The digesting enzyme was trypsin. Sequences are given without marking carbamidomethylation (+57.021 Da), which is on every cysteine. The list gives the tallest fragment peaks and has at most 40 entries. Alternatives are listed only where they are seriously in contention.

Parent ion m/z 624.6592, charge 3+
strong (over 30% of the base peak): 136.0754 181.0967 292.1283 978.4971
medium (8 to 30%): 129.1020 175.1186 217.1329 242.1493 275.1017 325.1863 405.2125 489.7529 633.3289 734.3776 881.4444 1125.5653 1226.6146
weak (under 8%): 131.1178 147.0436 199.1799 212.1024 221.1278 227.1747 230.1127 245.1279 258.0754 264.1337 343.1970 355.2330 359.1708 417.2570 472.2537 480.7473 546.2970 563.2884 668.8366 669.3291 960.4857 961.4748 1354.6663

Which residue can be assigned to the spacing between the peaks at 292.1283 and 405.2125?
Observed difference: 113.0842. Matching residue: leucine or isoleucine (L/I). Residue mass: 113.0841.

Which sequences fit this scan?
YQILQTFPFTSENKR
Chance of being right: 0.99

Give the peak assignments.
136.08  Imm-Y
175.12  y1
199.18  IL-CO internal
212.10  QT-H2O internal
217.13  FP-CO internal
227.17  IL internal
230.11  QT internal
242.15  QI internal
245.13  FP internal
264.13  a2
275.10  b2-NH3
292.13  b2
325.19  LQT-H2O internal
343.20  LQT internal
355.23  QIL internal
405.21  b3
417.26  y3
480.75  y8-H2O(2+)
489.75  y8(2+)
546.30  y4
563.29  y9(2+)
633.33  y5
668.84  y11-H2O(2+)
669.33  y11-NH3(2+)
734.38  y6
881.44  y7
960.49  y8-H2O
961.47  y8-NH3
978.50  y8
1125.57  y9
1226.61  y10
1354.67  y11